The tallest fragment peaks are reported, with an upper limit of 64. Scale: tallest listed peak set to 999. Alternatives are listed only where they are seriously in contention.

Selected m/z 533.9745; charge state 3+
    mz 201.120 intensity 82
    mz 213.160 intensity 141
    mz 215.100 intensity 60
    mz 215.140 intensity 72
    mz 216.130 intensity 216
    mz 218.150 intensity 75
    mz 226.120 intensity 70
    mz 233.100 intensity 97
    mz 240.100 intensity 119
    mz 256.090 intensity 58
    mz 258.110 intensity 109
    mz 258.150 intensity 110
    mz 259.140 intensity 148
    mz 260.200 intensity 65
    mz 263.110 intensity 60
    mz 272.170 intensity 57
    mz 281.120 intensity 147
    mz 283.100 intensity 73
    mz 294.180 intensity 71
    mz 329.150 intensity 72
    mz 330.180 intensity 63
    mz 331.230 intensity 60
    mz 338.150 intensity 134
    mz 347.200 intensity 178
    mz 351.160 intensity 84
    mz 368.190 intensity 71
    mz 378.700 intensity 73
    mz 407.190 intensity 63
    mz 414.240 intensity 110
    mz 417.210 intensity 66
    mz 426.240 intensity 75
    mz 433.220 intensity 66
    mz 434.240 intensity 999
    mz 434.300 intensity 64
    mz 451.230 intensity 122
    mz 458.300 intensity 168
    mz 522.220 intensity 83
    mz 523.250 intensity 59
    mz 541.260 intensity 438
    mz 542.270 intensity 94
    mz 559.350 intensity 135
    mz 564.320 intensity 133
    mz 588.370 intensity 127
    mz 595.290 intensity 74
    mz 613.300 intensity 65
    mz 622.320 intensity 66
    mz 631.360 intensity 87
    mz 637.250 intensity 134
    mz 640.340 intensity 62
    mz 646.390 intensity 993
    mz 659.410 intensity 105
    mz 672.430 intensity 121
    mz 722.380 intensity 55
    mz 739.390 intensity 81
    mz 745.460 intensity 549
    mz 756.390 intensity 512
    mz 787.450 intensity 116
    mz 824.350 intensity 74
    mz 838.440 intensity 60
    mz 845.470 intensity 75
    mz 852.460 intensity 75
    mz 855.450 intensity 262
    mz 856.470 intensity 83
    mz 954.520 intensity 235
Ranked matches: {"SKPTLNDVVIVSATR": 0.99}
Theoretical neutral mass: 1598.8992 Da | Bonds covered: 7 of 14 | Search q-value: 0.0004 | Source protein: Acetyl-CoA acetyltransferase, mitochondrial (Acat1, P17764) | Measured neutral mass: 1598.902 Da | Residues whose order the peaks leave open: S1-K2, P3-T4, L5-D7, I10-V11, A13-R15
Peak identities: 213.16 [int. VI], 215.14 [int. TL], 216.13 [b_2], 258.15 [y_5-H2O++], 259.14 [y_2-NH3], 330.18 [y_3-NH3], 347.20 [y_3], 378.70 [b_7++], 414.24 [b_4], 417.21 [y_4-NH3], 434.24 [y_4], 541.26 [int. PTLND], 646.39 [y_6], 745.46 [y_7], 756.39 [b_7], 838.44 [b_8-NH3], 855.45 [b_8], 954.52 [b_9]

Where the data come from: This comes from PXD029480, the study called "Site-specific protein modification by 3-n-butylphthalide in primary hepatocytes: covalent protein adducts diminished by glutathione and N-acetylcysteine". The biological source of the sample is Rattus norvegicus. The sample was digested using trypsin. The peptides were measured on Q Exactive HF-X.